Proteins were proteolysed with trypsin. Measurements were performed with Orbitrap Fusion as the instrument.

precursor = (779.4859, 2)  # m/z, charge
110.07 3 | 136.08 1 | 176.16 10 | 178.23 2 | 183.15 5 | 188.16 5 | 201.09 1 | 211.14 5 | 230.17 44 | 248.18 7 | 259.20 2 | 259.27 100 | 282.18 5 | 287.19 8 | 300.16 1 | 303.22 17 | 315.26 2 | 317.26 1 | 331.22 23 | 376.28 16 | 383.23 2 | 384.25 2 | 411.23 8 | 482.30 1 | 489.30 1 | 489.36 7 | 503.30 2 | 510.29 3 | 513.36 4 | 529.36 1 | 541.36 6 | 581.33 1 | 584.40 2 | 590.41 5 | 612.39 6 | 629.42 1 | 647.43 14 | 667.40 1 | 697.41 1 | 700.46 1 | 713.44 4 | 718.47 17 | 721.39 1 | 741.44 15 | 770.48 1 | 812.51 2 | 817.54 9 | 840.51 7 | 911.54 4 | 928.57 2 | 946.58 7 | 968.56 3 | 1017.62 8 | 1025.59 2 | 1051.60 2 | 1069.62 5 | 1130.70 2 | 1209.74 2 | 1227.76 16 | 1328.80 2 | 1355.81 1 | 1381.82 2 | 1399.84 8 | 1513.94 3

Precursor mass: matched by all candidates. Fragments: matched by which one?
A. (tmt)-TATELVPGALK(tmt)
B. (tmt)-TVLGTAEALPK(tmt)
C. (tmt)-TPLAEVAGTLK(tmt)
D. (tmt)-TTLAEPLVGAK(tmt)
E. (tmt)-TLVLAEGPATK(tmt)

(tmt)-TPLAEVAGTLK(tmt), labeled C. b and y ions matched to peaks: 6 for A, 3 for B, 18 for C, 3 for D and 3 for E.

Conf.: 0.99
Fragment ions: {"183.15": "PL-CO internal", "201.09": "AE internal", "211.14": "PL internal", "230.17": "intact tag", "282.18": "PLA internal", "300.16": "AEV internal", "303.22": "a1", "331.22": "b1", "376.28": "y1", "411.23": "PLAE internal", "489.36": "y2", "510.29": "PLAEV internal", "513.36": "a3", "541.36": "b3", "581.33": "PLAEVA internal", "584.40": "a4", "590.41": "y3", "612.39": "b4", "629.42": "y4-H2O", "647.43": "y4", "700.46": "y5-H2O", "713.44": "a5", "718.47": "y5", "741.44": "b5", "770.48": "parent-H2O^2+", "812.51": "a6", "817.54": "y6", "840.51": "b6", "911.54": "b7", "928.57": "y7-H2O", "946.58": "y7", "968.56": "b8", "1017.62": "y8", "1051.60": "b9-H2O", "1069.62": "b9", "1130.70": "y9", "1209.74": "y10-H2O", "1227.76": "y10"}